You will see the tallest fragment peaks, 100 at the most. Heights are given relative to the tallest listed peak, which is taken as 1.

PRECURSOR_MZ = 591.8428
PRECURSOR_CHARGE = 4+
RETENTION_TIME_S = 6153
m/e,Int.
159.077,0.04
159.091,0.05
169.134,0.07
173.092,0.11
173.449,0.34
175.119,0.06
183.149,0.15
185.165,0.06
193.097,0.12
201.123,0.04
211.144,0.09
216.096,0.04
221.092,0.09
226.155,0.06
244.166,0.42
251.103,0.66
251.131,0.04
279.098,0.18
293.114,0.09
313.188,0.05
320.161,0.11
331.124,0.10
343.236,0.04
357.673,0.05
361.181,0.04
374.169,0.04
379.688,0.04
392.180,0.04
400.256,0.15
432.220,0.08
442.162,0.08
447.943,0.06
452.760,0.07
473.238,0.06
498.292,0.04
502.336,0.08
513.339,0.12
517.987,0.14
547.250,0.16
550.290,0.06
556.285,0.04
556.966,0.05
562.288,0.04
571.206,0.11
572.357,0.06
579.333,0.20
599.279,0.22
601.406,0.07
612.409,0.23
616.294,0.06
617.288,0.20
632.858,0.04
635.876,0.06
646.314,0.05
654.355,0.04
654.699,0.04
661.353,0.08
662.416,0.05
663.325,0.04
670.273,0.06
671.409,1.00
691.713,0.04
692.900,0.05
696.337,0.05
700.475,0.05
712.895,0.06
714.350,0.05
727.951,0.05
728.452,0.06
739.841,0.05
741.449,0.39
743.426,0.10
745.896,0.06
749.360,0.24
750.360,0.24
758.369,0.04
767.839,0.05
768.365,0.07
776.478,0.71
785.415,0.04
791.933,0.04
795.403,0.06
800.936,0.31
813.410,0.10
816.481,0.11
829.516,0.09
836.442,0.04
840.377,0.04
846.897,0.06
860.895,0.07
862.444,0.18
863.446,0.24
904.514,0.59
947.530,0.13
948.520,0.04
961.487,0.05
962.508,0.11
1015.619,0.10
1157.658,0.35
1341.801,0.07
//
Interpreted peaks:
y1: 175.119
y4: 502.336
y5: 601.406
y6: 700.475
y7: 829.516
y8: 1015.619
y9(2+): 572.357
y11: 1341.801
y11(2+): 671.409
y11(3+): 447.943
y12(2+): 727.951
y13(2+): 776.478
y13(3+): 517.987
b2: 159.077
b4: 374.169
b5: 473.238
b7: 617.288
b8: 714.350
b9: 813.410
b7-H2O: 599.279
b8-H2O: 696.337
b9-H2O: 795.403
a9: 785.415
y12(2+) 13C: 728.452
Rank 1: TGSQVSGPVPLPTKK[Carboxymethyl]EVVTILR (likely)
Precursor neutral mass: 2363.342 Da

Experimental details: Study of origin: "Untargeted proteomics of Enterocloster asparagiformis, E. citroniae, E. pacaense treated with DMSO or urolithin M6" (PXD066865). Recorded for this sample: material: cell lysate; treatment: vehicle (DMSO); time: 4 h. Proteins were digested with trypsin. The mass spectrometer was Orbitrap Fusion.